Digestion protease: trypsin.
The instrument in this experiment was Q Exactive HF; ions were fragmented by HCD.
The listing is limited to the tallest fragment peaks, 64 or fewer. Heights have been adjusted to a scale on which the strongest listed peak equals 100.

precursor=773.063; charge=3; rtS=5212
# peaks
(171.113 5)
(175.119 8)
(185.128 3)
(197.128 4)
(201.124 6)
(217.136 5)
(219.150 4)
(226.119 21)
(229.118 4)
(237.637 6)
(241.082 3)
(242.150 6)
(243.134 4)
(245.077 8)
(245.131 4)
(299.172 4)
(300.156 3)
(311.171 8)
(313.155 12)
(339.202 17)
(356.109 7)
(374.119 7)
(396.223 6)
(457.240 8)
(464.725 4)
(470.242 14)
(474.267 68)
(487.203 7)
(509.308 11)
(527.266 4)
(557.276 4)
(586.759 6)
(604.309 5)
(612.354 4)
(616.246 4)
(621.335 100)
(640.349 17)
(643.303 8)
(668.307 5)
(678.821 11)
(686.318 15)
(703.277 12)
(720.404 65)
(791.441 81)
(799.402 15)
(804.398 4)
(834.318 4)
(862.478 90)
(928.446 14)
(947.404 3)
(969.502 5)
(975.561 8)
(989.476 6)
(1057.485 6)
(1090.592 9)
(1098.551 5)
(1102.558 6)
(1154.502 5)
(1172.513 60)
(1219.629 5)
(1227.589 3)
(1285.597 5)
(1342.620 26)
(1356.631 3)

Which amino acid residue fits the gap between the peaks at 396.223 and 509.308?
The gap equals 113.085 and corresponds to leucine or isoleucine (L/I), which has a residue mass of 113.084.

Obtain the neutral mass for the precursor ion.
With 1.00728 as the proton mass, (m/z − 1.00728) × 3 = 2316.167 Da.

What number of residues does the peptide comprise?
Residues: 21.

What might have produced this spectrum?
{"GIPQLMSELEEDIAAVFPTTR": "99%"}

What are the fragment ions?
175.119  y1
474.267  y4
237.637  y4++
621.335  y5
311.171  y5++
720.404  y6
791.441  y7
862.478  y8
975.561  y9
1090.592  y10
1219.629  y11
171.113  b2
396.223  b4
509.308  b5
640.349  b6
969.502  b9
1098.551  b10
1227.589  b11
1342.620  b12
457.240  y4-NH3
604.309  y5-NH3
612.354  a6
185.128  int. IA
201.124  int. DI-CO
217.136  int. LM-CO
226.119  int. PQ
229.118  int. DI
242.150  int. QL
243.134  int. EL
245.077  int. ED
245.131  int. LM
300.156  int. DIA
339.202  int. IPQ
356.109  int. EED-H2O
374.119  int. EED
470.242  int. PQLM
487.203  int. LEED
557.276  int. PQLMS
686.318  int. PQLMSE

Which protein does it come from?
Phosphoenolpyruvate carboxylase (ppc, Q0K7M4), residues 292 to 312.

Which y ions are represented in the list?
y1, y4, y5, y6, y7, y8, y9, y10 and y11.

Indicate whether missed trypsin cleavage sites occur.
The peptide contains none.

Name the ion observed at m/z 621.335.
You are looking at y5 at m/z 621.335, which corresponds to the last 5 residues (FPTTR), charge 1+.